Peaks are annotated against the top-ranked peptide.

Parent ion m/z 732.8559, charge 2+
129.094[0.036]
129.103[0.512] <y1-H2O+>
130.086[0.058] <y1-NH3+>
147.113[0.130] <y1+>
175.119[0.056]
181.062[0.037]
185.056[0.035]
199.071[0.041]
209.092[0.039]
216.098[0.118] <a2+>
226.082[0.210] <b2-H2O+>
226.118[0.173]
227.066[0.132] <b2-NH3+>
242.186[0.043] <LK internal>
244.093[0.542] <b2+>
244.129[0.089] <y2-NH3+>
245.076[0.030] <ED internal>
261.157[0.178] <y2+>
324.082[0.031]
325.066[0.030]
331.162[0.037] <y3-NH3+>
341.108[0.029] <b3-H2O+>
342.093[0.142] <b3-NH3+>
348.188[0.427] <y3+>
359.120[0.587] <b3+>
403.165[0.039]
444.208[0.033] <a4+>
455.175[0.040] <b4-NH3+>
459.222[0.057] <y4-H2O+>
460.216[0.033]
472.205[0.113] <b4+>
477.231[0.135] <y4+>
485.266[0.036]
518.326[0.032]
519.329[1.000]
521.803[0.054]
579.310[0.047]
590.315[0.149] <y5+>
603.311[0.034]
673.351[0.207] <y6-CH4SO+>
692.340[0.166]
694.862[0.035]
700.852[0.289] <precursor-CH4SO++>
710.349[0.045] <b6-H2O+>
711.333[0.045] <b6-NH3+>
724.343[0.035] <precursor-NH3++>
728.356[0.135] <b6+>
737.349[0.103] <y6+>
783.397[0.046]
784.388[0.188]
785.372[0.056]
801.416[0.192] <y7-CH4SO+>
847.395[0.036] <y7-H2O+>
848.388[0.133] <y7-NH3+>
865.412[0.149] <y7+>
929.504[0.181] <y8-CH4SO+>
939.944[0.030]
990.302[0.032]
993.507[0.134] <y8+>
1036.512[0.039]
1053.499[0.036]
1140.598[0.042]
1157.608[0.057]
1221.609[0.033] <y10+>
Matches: {"NEDLKQM[+15.9949]LESNK": "secure, 99%"}
Mods: oxidation on M7
Molecular formula: C59H101N17O24S
Precursor error: +3.2 ppm
Intensity explained: 69%
Protein match: AP-3 complex subunit beta-1 (AP3B1, O00203)
Location: 44-55
Protein's organism: Homo sapiens
Stretches of unproven order: N1-E2

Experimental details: Sample source (organism): Homo sapiens. Proteolysis was carried out with trypsin. The data were collected using HCD fragmentation.